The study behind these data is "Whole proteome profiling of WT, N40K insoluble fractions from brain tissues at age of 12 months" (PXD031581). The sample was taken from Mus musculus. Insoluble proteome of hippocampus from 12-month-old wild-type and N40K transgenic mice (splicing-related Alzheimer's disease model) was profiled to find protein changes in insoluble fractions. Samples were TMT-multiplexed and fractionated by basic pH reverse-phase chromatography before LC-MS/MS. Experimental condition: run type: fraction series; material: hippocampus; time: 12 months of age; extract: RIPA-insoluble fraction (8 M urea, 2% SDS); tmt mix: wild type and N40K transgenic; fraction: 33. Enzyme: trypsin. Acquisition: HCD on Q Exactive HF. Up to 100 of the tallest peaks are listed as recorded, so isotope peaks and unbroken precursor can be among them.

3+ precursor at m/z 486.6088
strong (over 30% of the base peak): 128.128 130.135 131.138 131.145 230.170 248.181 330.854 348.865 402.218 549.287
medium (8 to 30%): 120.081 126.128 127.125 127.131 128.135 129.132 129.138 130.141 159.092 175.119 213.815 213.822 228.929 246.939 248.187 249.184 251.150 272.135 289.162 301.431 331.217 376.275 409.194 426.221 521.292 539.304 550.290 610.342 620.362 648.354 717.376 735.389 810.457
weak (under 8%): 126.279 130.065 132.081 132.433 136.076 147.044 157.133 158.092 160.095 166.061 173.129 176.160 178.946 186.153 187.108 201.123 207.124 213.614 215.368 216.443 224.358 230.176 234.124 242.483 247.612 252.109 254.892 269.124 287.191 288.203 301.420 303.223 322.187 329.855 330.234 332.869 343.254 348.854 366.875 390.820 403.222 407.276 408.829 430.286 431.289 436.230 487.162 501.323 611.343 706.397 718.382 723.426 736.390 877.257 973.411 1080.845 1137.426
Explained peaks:
  175.119 y1
  289.162 y2
  426.221 y3
  213.614 y3(2+)
  539.304 y4
  610.342 y5
  723.426 y6
  810.457 y7
  287.191 b1
  402.218 b2
  549.287 b3
  648.354 b4
  735.389 b5
  158.092 y1-NH3
  272.135 y2-NH3
  409.194 y3-NH3
  706.397 y6-NH3
  717.376 b5-H2O
  521.292 a3
  620.362 a4
  322.187 internal-ALH
  436.230 internal-ALHN
  120.081 Imm-F
  230.170 tag ion
  126.128 tag reporter
  127.125 tag reporter
  127.131 tag reporter
  128.128 tag reporter
  128.135 tag reporter
  129.132 tag reporter
  129.138 tag reporter
  130.135 tag reporter
  130.141 tag reporter
  131.138 tag reporter
  131.145 tag reporter
  403.222 b2 M+1
  550.290 b3 M+1
  611.343 y5 M+1
  718.382 b5-H2O M+1
  736.390 b5 M+1
Assignment: (tmt)-GDFVSLALHNR (prob. 99%)
Molecular formula: C62[13C]4H105N18[15N]O18
Theoretical neutral mass: 1456.7990 Da
Explained intensity: 59%
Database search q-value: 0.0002
Protein match: Agrin (Agrn, A2ASQ1)
Species: Mus musculus